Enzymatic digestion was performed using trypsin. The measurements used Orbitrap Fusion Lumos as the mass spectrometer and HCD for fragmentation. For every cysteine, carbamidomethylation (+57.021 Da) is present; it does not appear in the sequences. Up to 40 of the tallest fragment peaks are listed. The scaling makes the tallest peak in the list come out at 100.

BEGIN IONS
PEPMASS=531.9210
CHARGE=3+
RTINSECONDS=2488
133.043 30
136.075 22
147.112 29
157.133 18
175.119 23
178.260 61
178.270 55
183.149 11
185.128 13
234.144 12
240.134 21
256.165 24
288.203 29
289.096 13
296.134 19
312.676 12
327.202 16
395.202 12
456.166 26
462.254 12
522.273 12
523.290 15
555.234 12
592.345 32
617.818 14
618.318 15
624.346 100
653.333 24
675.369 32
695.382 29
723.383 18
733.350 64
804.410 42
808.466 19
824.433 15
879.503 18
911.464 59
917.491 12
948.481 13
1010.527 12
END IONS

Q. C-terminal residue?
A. K = lysine.

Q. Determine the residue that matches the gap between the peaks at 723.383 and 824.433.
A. Gap: 101.050 | Match: threonine (T) | Residue mass: 101.048

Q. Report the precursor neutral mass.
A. M = (m/z − 1.00728) × 3 = 1592.741 Da.

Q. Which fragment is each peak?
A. 133.043 = C(cam) immonium; 147.112 = y1; 289.096 = b3; 296.134 = int ASH; 395.202 = int ASHV; 456.166 = int CASH; 592.345 = y5; 617.818 = y11(2+); 618.318 = y11(2+) isotope; 653.333 = y12(2+); 723.383 = y6; 733.350 = y13(2+); 824.433 = y7; 911.464 = y8; 1010.527 = y9

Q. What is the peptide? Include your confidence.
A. GACASHVSTMANFLK
Match probability: 0.99
Runners-up: none close
Looks chimeric with: ALALAPGPPTR/2 at m/z 532.32, with 175.119 = y1; 185.128 = b2; 256.165 = b3; 624.346 = y6; 695.382 = y7; 808.466 = y8; 879.503 = y9